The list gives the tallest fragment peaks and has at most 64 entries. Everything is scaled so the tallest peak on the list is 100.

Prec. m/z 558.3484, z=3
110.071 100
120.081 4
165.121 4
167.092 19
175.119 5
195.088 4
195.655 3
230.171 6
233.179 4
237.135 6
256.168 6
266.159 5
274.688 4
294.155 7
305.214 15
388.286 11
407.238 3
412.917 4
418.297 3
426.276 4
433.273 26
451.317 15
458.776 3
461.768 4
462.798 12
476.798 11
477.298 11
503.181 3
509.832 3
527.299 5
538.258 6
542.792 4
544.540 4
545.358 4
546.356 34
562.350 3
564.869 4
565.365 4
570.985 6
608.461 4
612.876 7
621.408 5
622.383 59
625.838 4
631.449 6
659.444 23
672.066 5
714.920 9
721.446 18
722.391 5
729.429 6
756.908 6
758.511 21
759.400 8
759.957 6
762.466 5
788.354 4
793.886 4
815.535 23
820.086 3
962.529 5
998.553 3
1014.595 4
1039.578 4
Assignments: {"y1 +K(tmtpro)": 451.317, "y2 +N": 565.365, "y3 +G": 622.383, "y4 +V": 721.446, "y7 +VGH": 1014.595, "b1 +(tmtpro)-Q": 433.273, "b2 +L": 546.356, "b3 +I": 659.444, "b4 +V": 758.511, "b5 +G": 815.535, "b6(2+) +H": 476.798, "a3": 631.449, "int. GH-28": 167.092, "int. GH": 195.088, "int. HV": 237.135, "int. VGH": 294.155, "int. IVGH": 407.238, "H immonium": 110.071, "tag ion": 305.214, "b6(2+) M+1": 477.298}
Proposed peptide: (tmtpro)-QLIVGHVGNK(tmtpro), high, 99%
PTMs: a TMTpro tag on the N-terminus and a TMTpro tag on K10
Molecular formula: C63[13C]14H131N17[15N]4O19
Error: -2.8 ppm
Intensity explained: 65%
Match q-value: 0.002
Protein match: Constitutive coactivator of PPAR-gamma-like protein 2 (FAM120C, Q9NX05)
Position in protein: 195-204
Taxon: Homo sapiens
Measured neutral mass: 1672.023 Da
Order taken from the database: none

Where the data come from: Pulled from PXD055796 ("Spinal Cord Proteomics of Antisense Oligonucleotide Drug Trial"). The sample originates from Homo sapiens. Sample conditions: run type: fraction series; material: spinal cord tissue; extract: high-pH reversed-phase peptide fraction; fraction: 24. The proteins underwent trypsin digestion. Spectra from Orbitrap Astral, fragmentation method HCD.